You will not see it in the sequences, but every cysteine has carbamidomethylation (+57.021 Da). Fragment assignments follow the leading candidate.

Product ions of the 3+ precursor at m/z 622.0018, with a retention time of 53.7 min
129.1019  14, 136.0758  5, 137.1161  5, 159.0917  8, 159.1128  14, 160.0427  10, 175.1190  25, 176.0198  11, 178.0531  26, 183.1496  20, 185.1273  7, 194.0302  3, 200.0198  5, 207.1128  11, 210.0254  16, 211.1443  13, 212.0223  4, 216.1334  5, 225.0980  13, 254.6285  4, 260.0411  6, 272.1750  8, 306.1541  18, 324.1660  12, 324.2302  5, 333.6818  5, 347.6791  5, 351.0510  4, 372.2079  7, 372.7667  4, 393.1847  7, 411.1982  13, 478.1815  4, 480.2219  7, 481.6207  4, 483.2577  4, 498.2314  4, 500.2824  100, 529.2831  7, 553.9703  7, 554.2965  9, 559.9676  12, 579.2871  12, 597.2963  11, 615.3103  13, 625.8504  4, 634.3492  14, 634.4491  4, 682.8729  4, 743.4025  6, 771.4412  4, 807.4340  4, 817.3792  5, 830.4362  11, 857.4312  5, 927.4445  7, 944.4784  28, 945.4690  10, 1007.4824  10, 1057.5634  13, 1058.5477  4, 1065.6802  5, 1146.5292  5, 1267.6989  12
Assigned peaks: a2 159.1128, y1 175.1190, int. PL-CO 183.1496, int. PL 211.1443, int. SK 216.1334, int. HS 225.0980, b3-H2O 306.1541, b3 324.1660, int. PLL 324.2302, b7++ 347.6791, y6++ 372.2079, b4-H2O 393.1847, b4 411.1982, b5-H2O 480.2219, y4-NH3 483.2577, b5 498.2314, y4 500.2824, y9++ 529.2831, y15+++ 559.9676, b6-H2O 579.2871, b6 597.2963, y5 615.3103, y11++ 634.3492, y6 743.4025, b8 807.4340, y7 830.4362, y8-NH3 927.4445, y8 944.4784, y9 1057.5634, y11 1267.6989
Proposed sequence: SVHSSVPLLNSKDPIDR [near certain, 99%]
Monoisotopic mass: 1862.9850 Da
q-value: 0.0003
Protein: Acetyl-CoA carboxylase 1 (ACACA, Q13085)
Protein positions: 1905-1921
Protein's organism: Homo sapiens
Measured neutral mass: 1862.984 Da

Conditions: Sample from Homo sapiens. Proteolysis was carried out with trypsin. Recorded on Q Exactive.